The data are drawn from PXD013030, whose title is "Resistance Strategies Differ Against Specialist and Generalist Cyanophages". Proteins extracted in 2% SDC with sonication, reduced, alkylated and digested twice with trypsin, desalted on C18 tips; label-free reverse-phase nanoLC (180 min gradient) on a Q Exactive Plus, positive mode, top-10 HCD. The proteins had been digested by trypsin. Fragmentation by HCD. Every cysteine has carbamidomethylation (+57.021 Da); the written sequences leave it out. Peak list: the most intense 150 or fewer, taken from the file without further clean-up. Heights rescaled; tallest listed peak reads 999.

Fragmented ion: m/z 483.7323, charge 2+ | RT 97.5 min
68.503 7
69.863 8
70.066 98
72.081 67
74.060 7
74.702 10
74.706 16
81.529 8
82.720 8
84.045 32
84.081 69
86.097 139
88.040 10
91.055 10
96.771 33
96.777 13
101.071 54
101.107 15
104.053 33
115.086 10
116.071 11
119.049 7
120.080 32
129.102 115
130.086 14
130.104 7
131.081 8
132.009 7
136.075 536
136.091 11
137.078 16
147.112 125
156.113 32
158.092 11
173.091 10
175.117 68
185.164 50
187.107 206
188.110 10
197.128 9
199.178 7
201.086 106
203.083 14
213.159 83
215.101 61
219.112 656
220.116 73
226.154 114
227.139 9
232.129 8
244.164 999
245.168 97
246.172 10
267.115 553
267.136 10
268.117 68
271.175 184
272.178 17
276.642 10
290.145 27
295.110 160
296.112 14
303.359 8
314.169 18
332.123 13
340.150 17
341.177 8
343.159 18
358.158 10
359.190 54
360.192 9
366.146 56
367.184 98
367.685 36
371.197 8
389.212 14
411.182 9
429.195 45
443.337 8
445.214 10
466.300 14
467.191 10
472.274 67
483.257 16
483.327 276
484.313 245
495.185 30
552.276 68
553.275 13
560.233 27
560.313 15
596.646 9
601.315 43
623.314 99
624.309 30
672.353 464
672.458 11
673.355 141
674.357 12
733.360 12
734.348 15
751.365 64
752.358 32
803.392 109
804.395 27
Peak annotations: 70.066: P immonium, 84.045: E-H2O immonium, 84.081: K-NH3 immonium, 86.097: L/I immonium, 88.040: D immonium, 101.107: K immonium, 104.053: M immonium, 129.102: y1-H2O, 130.086: y1-NH3, 130.104: y1-H2O iso1, 136.075: Y immonium, 137.078: Y immonium iso1, 147.112: y1, 173.091: internal-AE-CO, 201.086: internal-AE, 203.083: internal-MA, 226.154: y2-H2O, 227.139: y2-NH3, 244.164: y2, 245.168: y2 iso1, 246.172: y2 iso2, 267.115: a2, 268.117: a2 iso1, 295.110: b2, 296.112: b2 iso1, 314.169: internal-AEI, 332.123: internal-MAE, 340.150: internal-EID-H2O, 341.177: y3-H2O, 358.158: internal-EID, 359.190: y3, 360.192: y3 iso1, 366.146: b3, 429.195: internal-AEID, 467.191: a4, 472.274: y4, 495.185: b4, 601.315: y5, 672.353: y6, 673.355: y6 iso1, 674.357: y6 iso2, 803.392: y7, 804.395: y7 iso1
Peptide matches: {"YMAEIDPK": "99%"}
Mods: none
Elemental formula: C43H67N9O14S
Mass error: -2.9 ppm
Matched intensity: 60%
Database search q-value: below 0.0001
Observed mass: 965.450 Da
Order not shown by the fragments: none